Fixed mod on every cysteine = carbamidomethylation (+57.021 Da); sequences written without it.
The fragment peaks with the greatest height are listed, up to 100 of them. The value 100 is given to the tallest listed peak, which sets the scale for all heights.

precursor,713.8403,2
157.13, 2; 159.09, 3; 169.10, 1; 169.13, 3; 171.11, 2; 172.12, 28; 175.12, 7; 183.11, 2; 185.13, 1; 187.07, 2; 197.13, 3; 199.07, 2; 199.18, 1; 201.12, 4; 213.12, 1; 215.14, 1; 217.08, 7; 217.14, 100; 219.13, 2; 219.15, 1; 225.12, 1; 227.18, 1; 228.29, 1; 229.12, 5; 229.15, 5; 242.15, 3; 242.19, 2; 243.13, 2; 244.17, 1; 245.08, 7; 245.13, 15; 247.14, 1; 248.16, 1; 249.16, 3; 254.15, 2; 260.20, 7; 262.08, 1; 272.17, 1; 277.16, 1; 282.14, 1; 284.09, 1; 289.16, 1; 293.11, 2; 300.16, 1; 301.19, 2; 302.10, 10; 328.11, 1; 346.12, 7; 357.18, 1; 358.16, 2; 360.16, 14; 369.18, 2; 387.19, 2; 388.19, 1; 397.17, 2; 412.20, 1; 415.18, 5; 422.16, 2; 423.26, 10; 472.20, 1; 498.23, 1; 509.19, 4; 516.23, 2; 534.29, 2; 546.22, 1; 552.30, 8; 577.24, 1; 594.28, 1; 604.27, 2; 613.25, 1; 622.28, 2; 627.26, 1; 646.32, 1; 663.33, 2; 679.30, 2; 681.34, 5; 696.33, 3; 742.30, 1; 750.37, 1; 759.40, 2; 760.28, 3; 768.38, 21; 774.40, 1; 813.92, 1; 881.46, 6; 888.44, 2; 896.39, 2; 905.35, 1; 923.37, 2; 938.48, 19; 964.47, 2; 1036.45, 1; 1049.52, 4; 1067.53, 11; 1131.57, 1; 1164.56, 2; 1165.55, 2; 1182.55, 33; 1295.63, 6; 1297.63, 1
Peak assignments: int GL = 171.11 | int LS-H2O = 183.11 | int EG = 187.07 | int SE-H2O = 199.07 | int LS = 201.12 | int SE = 217.08 | a(2) = 217.14 | int LD = 229.12 | y(2)-H2O = 242.19 | int DE = 245.08 | b(2) = 245.13 | int YL-CO = 249.16 | y(2) = 260.20 | int YL = 277.16 | int EGL-H2O = 282.14 | int DEG-H2O = 284.09 | int EY = 293.11 | int EGL = 300.16 | int DEG = 302.10 | int SEE-H2O = 328.11 | int SEE = 346.12 | int LDE = 358.16 | b(3) = 360.16 | int EGLS = 387.19 | int LDEG = 415.18 | int EEY = 422.16 | y(3) = 423.26 | int SEEY = 509.19 | y(4)-H2O = 534.29 | b(5) = 546.22 | y(4) = 552.30 | y(5)-H2O = 663.33 | y(5) = 681.34 | y(6)-H2O = 750.37 | y(6) = 768.38 | y(7) = 881.46 | y(8) = 938.48 | y(9)-H2O = 1049.52 | y(9) = 1067.53 | y(10) = 1182.55 | y(11) = 1295.63
Potential peptides:
#1 MLDEGLSEEYLK (99%)
PTMs: none | Formula: C62H99N13O23S | Calculated mass: 1425.6697 Da | Error: -2.6 ppm | Matched intensity: 72% | Residues the ladder does not order: L11-K12

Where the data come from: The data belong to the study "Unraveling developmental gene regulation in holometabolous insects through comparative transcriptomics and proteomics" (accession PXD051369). Biological source: Bombyx mori. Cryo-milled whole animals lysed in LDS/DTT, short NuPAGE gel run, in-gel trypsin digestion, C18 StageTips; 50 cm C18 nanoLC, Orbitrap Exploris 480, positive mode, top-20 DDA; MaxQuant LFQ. The sample: material: whole animal; time: egg, freshly laid (white); stage: egg. Enzyme used for proteolysis: trypsin. Instrument = Orbitrap Exploris 480; fragmentation = HCD.